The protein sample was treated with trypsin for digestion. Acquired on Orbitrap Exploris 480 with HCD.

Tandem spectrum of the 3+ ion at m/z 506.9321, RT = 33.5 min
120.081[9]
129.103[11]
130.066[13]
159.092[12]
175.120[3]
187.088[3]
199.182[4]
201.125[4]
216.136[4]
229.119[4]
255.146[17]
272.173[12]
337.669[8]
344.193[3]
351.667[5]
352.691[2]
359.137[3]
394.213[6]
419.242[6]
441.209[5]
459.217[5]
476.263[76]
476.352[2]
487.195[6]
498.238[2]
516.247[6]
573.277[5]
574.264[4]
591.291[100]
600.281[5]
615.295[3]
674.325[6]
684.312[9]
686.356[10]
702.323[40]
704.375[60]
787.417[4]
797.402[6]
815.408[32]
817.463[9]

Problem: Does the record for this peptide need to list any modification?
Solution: Yep: deamidation on N5.

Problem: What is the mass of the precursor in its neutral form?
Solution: From (m/z − 1.00728) × 3 we get 1517.774 Da.

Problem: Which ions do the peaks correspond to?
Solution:
imm. F 120.081
imm. W 159.092
y1 175.120
int LD-28 201.125
b2 216.136
int LD 229.119
b3-18 255.146
y2 272.173
b4 344.193
b7^2 351.667
y6^2 352.691
int N(+0.98)GW 359.137
y3 419.242
b5-18 441.209
b5 459.217
y4 476.263
b6-18 498.238
b6 516.247
y5-18 573.277
y5-17 574.264
y5 591.291
b12-18^2 615.295
a7 674.325
b7-18 684.312
y6-18 686.356
b7 702.323
y6 704.375
a8 787.417
b8-18 797.402
b8 815.408
y7 817.463

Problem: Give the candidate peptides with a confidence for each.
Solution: SKGAN(+0.98)GWLLDGFPR
Conf.: secure, 98%

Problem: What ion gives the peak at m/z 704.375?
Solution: m/z 704.375 is assigned as y6, that is, the last 6 residues (LDGFPR), charge 1+.